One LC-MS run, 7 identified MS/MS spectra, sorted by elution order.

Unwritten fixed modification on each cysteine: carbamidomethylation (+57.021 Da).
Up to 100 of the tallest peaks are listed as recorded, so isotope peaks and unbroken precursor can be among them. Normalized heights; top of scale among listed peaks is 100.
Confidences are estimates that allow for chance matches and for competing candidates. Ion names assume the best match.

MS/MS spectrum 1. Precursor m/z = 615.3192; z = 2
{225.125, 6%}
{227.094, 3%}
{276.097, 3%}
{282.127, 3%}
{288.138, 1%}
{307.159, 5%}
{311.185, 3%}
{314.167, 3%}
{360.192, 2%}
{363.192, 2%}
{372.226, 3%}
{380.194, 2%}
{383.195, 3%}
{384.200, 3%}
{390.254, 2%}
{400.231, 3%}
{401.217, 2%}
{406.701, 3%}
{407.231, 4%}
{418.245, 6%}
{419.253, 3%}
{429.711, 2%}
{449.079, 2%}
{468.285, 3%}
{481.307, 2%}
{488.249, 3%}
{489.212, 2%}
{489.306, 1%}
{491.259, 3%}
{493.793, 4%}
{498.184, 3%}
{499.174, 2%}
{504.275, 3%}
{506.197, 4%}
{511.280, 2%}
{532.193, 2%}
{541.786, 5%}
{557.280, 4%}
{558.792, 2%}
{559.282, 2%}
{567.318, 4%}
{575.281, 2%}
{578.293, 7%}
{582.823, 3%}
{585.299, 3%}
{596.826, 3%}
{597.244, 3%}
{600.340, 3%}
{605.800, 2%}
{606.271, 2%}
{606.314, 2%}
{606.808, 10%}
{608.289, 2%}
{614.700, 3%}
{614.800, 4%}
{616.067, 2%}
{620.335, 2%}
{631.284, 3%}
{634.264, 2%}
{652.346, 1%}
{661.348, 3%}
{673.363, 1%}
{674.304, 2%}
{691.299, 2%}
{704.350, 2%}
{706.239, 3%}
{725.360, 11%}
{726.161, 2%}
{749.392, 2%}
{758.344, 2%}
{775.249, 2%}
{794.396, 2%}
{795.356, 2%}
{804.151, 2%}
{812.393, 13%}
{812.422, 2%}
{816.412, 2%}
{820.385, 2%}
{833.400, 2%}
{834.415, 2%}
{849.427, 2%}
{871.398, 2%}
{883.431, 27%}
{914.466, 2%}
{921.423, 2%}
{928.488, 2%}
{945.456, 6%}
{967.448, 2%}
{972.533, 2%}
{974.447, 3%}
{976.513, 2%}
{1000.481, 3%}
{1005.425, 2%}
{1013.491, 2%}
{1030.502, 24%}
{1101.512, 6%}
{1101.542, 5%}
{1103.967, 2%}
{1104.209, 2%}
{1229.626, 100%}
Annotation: 491.259: y4 | 578.293: y5 +S | 725.360: y6 +F | 812.393: y7 +S | 406.701: y7^2+ | 883.431: y8 +A | 1030.502: y9 +F | 1101.542: y10 +A | 418.245: b4 | 652.346: b6 +SF | 795.356: y7-17 | 400.231: b4-18 | 401.217: b4-17 | 488.249: b5-17 | 849.427: b8-18 | 390.254: a4 | 606.314: parent-18^2+ | 606.808: parent-17^2+ | 1229.626: parent
Assignment: KAFASFSQTSR, almost certain, 99%
Precursor error: +3.1 ppm | Taxon: Caulobacter vibrioides

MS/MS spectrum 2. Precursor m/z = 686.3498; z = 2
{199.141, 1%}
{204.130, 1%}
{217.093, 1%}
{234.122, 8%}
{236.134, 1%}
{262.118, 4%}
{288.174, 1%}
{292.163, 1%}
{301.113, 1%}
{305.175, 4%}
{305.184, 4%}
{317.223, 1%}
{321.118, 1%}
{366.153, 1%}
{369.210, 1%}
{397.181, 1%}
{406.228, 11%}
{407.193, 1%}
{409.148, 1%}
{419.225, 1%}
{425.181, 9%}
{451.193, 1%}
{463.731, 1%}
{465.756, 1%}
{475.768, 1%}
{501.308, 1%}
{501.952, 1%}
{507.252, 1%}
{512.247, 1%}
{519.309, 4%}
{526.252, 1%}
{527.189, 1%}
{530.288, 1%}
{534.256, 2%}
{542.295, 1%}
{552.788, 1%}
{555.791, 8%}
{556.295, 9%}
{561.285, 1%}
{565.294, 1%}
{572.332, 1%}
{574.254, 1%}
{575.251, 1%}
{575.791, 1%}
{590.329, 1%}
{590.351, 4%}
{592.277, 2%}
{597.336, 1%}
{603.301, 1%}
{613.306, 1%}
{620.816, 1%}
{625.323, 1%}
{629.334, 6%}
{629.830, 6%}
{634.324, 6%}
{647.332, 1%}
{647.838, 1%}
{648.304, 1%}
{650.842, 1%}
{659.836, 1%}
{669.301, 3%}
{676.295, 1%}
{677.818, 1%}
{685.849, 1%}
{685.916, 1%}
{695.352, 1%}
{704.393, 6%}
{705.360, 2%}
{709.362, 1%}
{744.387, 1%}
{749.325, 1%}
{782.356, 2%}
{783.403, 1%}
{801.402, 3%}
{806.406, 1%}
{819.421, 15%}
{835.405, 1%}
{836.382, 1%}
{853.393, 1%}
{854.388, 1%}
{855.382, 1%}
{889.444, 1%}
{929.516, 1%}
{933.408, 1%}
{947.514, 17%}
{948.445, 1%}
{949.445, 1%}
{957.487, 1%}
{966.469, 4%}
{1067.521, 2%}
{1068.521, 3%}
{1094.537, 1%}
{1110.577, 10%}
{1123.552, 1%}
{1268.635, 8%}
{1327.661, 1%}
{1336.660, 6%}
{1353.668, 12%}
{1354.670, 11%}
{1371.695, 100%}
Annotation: 204.130: y2 +GK | 305.184: y3 +T | 406.228: y4 +T | 519.309: y5 +L | 590.351: y6 +A | 704.393: y7 +N | 819.421: y8 +D | 947.514: y9 +K | 1110.577: y10 +Y | 555.791: y10^2+ | 629.334: y11^2+ +F | 262.118: b2 +NF | 425.181: b3 +Y | 782.356: b6 +KDN | 853.393: b7 +A | 966.469: b8 +L | 1067.521: b9 +T | 534.256: b9^2+ | 501.308: y5-18 | 572.332: y6-18 | 801.402: y8-18 | 929.516: y9-18 | 620.816: y11-17^2+ | 948.445: b8-18 | 234.122: a2 | 397.181: a3 | 1371.695: parent | 292.163: YK internal | 301.113: DNA internal | 407.193: YKD internal | 556.295: y10^2+ 13C | 629.830: y11^2+ 13C | 949.445: b8-18 13C
Assignment: NFYKDNALTTGK, almost certain, 99%
Precursor error: +1.5 ppm | Taxon: Caulobacter vibrioides

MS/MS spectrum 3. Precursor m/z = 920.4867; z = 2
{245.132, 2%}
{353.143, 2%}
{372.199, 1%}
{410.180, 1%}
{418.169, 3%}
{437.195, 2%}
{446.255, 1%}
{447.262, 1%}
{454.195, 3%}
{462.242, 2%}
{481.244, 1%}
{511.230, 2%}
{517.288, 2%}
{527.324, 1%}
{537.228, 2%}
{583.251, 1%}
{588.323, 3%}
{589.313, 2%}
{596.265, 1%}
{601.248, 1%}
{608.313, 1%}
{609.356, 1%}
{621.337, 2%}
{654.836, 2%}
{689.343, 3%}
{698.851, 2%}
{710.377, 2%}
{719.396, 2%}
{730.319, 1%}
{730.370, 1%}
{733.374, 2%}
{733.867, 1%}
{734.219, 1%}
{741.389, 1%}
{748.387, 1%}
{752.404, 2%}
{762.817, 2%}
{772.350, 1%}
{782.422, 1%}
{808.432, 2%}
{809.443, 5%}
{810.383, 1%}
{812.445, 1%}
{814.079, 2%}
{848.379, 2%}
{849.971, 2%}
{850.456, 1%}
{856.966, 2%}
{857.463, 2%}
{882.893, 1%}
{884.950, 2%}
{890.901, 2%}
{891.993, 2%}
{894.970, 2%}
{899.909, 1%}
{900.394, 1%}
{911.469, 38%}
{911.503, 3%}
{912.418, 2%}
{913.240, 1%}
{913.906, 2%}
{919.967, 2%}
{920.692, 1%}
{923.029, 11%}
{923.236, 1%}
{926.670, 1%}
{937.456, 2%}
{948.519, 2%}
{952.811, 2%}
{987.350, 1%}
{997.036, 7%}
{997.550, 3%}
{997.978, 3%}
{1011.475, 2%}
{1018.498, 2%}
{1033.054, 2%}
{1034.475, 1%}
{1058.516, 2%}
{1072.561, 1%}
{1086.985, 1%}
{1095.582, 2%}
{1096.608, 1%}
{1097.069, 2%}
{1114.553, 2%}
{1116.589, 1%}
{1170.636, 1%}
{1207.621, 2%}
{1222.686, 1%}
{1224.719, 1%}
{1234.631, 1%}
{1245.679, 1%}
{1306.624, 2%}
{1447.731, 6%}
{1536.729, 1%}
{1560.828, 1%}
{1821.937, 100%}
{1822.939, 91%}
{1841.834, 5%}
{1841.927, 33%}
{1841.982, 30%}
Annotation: 446.255: y4 | 517.288: y5 +A | 588.323: y6 +A | 850.456: y8 +VY | 997.550: y9 +F | 1222.686: y11 +KP | 733.374: b14^2+ | 353.143: b4-17 | 454.195: b5-17 | 601.248: b6-17 | 1234.631: b11-18 | 1306.624: b12-17 | 689.343: b13-17^2+ | 1447.731: b14-18 | 911.469: parent-18^2+
Assignment: QPGSTFKPFVYAAAVEK, highly likely, 90%
Precursor error: +1.2 ppm | Taxon: Caulobacter vibrioides

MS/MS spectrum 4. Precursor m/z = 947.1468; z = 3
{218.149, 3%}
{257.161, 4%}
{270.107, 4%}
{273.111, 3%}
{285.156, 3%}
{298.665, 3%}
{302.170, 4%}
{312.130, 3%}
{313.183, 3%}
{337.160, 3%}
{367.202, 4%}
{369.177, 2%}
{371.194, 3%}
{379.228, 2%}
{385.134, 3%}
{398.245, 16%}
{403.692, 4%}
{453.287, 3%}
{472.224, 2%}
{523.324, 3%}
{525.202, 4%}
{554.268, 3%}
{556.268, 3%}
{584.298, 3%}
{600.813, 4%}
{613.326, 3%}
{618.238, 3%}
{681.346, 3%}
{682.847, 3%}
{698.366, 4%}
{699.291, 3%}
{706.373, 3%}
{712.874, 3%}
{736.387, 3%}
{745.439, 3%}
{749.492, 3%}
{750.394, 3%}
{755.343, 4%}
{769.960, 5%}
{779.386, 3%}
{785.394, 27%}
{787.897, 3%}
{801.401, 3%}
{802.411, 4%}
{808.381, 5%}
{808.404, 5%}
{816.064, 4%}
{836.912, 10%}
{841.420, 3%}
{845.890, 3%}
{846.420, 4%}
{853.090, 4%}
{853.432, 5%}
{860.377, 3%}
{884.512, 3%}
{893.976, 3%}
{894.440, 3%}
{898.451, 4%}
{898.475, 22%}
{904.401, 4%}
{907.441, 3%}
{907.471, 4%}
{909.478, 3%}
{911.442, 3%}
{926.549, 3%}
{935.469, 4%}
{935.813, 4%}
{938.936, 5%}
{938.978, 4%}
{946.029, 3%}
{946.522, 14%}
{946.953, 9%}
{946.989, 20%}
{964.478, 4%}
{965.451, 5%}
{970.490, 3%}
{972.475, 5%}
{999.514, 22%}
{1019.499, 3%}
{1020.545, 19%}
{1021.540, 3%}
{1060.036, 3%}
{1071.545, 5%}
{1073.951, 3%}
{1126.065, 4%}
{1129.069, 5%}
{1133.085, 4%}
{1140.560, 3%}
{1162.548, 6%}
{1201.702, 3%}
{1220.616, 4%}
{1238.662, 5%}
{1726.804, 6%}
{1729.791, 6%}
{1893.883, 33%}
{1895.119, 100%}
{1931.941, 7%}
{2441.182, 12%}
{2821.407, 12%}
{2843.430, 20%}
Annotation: 698.366: y6 | 785.394: y7 +S | 898.475: y8 +L | 999.514: y9 +T | 801.401: y15^2+ | 836.912: y16^2+ +A | 1060.036: y20^2+ | 285.156: b4 | 398.245: b5 +I | 584.298: b7 +GE | 808.404: b9 +HS | 907.471: b10 +V | 1020.545: b11 +I | 1238.662: b13 +FA | 712.874: b15^2+ +GE | 1071.545: b22^2+ | 681.346: y6-17 | 257.161: a4 | 302.170: SLT internal | 312.130: SHS internal | 1021.540: b11 13C
Assignment: GGGIIGEHSVIFAGESESLTLSHSAIDR, almost certain, 99%
Precursor error: +1.3 ppm | Taxon: Caulobacter vibrioides

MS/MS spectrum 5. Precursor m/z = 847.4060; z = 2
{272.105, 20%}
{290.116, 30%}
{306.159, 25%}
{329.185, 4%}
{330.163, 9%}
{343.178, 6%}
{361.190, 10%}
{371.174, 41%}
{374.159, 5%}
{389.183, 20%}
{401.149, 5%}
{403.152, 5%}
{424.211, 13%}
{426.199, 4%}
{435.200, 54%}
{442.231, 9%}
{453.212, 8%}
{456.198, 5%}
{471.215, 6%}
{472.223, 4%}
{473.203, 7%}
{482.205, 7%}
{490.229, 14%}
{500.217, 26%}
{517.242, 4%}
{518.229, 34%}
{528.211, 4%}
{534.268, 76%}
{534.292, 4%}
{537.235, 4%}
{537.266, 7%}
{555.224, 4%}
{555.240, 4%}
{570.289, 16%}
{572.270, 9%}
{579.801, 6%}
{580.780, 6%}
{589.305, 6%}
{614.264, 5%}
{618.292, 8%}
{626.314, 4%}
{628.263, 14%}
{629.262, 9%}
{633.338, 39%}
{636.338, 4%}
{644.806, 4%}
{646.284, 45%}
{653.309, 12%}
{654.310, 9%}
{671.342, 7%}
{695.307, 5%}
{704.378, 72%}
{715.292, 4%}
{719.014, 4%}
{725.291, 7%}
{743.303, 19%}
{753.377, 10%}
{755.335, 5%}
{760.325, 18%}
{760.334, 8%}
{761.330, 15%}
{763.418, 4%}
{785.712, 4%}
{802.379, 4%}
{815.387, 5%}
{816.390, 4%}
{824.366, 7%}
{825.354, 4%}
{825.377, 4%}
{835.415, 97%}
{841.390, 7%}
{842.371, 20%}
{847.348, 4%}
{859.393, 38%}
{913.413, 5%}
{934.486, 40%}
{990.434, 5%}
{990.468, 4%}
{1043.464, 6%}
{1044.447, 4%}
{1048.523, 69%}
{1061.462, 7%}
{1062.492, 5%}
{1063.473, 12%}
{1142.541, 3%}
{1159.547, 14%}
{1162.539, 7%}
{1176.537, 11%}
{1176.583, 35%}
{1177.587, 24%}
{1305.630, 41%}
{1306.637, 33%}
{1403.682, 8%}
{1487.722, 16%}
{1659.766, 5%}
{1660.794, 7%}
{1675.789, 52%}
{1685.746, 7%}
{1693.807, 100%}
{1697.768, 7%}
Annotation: 306.159: y2 +MR | 435.200: y3 +E | 534.268: y4 +V | 633.338: y5 +V | 704.378: y6 +A | 835.415: y7 +M | 934.486: y8 +V | 1048.523: y9 +N | 1176.583: y10 +Q | 1305.630: y11 +E | 653.309: y11^2+ | 753.377: y13^2+ +TV | 290.116: b3 +GMT | 389.183: b4 +V | 518.229: b5 +E | 646.284: b6 +Q | 760.334: b7 +N | 859.393: b8 +V | 990.434: b9 +M | 1061.462: b10 +A | 517.242: y4-17 | 1159.547: y10-17 | 644.806: y11-17^2+ | 1487.722: y13-18 | 272.105: b3-18 | 371.174: b4-18 | 500.217: b5-18 | 743.303: b7-17 | 841.390: b8-18 | 842.371: b8-17 | 1043.464: b10-18 | 1044.447: b10-17 | 1142.541: b11-18 | 361.190: a4 | 490.229: a5 | 618.292: a6 | 1693.807: parent | 330.163: TVE internal | 471.215: VEQN internal | 472.223: VEQN internal 13C | 1177.587: y10 13C | 1306.637: y11 13C
Assignment: GMTVEQNVMAVVEMR, almost certain, 99%
Precursor error: -1.3 ppm | Taxon: Caulobacter vibrioides

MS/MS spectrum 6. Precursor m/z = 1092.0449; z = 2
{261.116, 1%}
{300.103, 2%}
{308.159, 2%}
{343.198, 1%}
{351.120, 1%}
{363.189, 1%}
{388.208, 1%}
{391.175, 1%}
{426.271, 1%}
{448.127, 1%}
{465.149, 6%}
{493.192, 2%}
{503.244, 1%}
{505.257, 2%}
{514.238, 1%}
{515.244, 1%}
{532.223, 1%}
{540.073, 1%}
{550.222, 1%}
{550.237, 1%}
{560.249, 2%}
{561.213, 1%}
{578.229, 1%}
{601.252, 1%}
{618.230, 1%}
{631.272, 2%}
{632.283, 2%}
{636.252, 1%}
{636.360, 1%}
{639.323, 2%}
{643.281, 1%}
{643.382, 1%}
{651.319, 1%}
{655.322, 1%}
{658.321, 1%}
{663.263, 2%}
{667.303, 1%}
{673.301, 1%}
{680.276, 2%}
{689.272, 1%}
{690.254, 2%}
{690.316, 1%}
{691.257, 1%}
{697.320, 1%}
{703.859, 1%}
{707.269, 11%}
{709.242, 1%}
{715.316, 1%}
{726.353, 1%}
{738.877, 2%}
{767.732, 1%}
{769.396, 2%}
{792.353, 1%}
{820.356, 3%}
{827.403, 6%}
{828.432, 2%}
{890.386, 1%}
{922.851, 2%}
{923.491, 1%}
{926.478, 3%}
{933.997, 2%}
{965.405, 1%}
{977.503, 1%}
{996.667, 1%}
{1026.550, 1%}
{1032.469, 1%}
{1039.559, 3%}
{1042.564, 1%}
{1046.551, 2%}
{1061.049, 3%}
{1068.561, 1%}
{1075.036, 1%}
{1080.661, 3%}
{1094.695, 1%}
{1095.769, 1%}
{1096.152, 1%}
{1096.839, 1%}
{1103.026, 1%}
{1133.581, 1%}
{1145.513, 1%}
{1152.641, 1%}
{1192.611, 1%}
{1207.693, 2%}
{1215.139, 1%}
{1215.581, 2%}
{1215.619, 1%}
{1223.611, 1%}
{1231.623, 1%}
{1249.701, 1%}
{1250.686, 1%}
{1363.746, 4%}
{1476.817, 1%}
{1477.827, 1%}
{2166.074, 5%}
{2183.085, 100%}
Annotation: 655.322: y5 | 726.353: y6 +A | 827.403: y7 +T | 926.478: y8 +V | 1039.559: y9 +I | 1152.641: y10 +L | 1249.701: y11 +P | 1363.746: y12 +N | 1476.817: y13 +I | 465.149: b4 | 578.229: b5 +L | 707.269: b6 +E | 820.356: b7 +I | 300.103: b3-18 | 514.238: b5-64 | 643.281: b6-64 | 689.272: b6-18 | 550.237: a5 | 2183.085: parent | 1477.827: y13 13C
Assignment: DMAM[+15.9949]LEINPLIVTADDHLR, highly likely, 85% / DM[+15.9949]AMLEINPLIVTADDHLR, less likely, 10%
Precursor error: -0.4 ppm | Taxon: Caulobacter vibrioides

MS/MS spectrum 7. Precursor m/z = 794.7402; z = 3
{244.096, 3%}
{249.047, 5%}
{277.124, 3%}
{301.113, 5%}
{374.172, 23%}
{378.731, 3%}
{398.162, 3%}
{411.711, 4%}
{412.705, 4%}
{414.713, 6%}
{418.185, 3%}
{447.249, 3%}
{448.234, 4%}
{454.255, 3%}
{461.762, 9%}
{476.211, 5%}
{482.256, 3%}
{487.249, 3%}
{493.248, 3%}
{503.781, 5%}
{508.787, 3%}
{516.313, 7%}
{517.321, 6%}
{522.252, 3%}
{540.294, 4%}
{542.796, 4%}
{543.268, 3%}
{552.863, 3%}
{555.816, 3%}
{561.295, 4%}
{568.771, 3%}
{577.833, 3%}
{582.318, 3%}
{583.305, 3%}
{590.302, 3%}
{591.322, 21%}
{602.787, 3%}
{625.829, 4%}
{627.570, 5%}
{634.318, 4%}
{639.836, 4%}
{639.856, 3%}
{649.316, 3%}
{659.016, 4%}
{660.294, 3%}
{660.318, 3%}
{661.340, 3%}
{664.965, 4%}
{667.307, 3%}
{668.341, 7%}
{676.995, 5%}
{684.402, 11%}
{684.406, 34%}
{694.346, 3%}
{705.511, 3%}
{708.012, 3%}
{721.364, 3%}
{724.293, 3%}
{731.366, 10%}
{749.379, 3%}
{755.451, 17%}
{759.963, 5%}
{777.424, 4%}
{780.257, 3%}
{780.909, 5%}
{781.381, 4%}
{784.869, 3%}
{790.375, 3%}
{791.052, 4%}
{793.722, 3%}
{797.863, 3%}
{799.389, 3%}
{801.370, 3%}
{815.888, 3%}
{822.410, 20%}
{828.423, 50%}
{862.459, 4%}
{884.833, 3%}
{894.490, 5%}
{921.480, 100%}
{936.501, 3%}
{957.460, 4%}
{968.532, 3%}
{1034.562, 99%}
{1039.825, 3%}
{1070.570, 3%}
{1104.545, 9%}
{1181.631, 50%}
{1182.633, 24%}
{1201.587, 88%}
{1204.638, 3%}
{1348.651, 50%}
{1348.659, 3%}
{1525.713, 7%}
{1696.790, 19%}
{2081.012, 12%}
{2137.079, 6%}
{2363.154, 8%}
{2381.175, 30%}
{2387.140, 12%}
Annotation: 476.211: y4 | 660.318: y6 +AL | 731.366: y7 +A | 828.423: y8 +P | 414.713: y8^2+ | 957.460: y9 +E | 1104.545: y10 +F | 1201.587: y11 +P | 1348.651: y12 +F | 780.909: y14^2+ +VI | 822.410: b8 | 411.711: b8^2+ | 921.480: b9 +V | 1034.562: b10 +I | 1181.631: b11 +F | 591.322: b11^2+ | 639.836: b12^2+ +P | 508.787: b10-18^2+ | 582.318: b11-18^2+ | 374.172: PFE internal | 1182.633: b11 13C
Assignment: GVERPDPAVIFPFEPAALEDGR, highly likely, 90%
Precursor error: -1.2 ppm | Taxon: Caulobacter vibrioides

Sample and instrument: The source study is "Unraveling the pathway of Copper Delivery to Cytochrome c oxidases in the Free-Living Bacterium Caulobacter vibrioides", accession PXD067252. The sample was obtained from Caulobacter vibrioides NA1000. Sample details: strain: NA1000; material: whole cells. The proteins underwent trypsin digestion. The instrument in this experiment was timsTOF Pro.